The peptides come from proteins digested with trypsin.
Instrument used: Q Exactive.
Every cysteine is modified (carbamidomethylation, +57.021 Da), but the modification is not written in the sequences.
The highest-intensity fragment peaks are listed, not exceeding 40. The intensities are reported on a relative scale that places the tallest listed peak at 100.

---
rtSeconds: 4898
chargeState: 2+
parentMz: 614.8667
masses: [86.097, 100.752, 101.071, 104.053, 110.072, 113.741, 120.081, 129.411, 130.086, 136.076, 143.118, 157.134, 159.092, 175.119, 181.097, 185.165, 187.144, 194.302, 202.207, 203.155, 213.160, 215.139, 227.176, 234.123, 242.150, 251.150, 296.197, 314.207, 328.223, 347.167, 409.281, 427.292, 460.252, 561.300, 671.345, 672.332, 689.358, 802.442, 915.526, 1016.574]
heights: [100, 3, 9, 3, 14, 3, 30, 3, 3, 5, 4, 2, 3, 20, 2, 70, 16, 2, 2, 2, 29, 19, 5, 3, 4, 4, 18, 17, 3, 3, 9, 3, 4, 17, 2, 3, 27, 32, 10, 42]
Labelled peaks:
y1 +R 175.119
y3 +GD 347.167
y4 +L 460.252
y5 +T 561.300
y6 +Q 689.358
y7 +L 802.442
y8 +L 915.526
y9 +T 1016.574
b2 +LV 213.160
b3 +T 314.207
b4 +L 427.292
y6-18 671.345
y6-17 672.332
b3-18 296.197
b4-18 409.281
a2 185.165
int(TL-28) 187.144
int(TL) 215.139
int(LL) 227.176
int(LQ) 242.150
int(TLL) 328.223
L/I immonium 86.097
Q immonium 101.071
Proposed peptides:
#1 LVTLLQTLGDR | 99%
Modified residues: none
Formula: C54H97N15O17
Error: +0.1 ppm
Intensity explained: 84%
Order taken from the database: L1-V2, G9-D10